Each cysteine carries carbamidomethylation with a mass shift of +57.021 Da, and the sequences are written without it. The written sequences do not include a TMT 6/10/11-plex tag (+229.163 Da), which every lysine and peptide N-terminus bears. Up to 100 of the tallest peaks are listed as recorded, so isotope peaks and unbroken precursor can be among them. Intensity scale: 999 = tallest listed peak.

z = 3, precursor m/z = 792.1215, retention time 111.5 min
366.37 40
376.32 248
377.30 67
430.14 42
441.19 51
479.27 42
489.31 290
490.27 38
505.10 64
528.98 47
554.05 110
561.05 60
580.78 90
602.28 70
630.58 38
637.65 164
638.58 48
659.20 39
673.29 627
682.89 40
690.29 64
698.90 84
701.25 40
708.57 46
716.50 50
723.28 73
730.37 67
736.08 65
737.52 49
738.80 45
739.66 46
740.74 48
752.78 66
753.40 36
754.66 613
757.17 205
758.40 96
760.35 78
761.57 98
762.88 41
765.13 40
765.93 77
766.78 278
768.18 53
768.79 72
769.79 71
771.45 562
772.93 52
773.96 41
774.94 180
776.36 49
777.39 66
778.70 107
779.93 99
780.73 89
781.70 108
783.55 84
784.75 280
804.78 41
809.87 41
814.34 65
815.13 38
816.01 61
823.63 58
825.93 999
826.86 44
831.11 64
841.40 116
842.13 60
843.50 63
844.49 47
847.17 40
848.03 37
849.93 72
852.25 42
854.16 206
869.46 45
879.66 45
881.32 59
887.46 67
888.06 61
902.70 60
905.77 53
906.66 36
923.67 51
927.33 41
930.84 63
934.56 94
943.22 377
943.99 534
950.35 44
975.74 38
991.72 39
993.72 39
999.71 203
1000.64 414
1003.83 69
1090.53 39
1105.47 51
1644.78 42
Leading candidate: NAPNLNSTYNNVLQLIK
How sure: 90%
Mods: only the fixed ones
Calculated mass: 2373.3422 Da
Precursor mass error: +0.2 ppm
Matched intensity: 16%
Backbone bonds with an ion: 5 of 16
Source protein: Intermembrane lipid transfer protein VPS13A (Vps13a, Q5H8C4)
Measured neutral mass: 2373.343 Da
Assigned peaks: 376.32 = y1, 489.31 = y2, 730.37 = y4, 843.50 = y5, 761.57 = y11(2+), 766.78 = b12(2+), 1644.78 = b13, 943.99 = b15(2+), 934.56 = b15-H2O(2+), 377.30 = y1 iso1, 490.27 = y2 iso1

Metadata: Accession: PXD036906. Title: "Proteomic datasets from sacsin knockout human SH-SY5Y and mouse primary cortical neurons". The sample was taken from Mus musculus. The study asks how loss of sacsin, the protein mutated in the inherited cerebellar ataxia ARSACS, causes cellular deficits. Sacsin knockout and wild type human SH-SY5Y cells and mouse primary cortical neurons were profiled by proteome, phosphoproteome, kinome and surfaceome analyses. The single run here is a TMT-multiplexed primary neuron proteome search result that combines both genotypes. The sample was digested using trypsin. Fragmentation was done with CID. Fragment masses are of low resolution, good to about 0.5 m/z.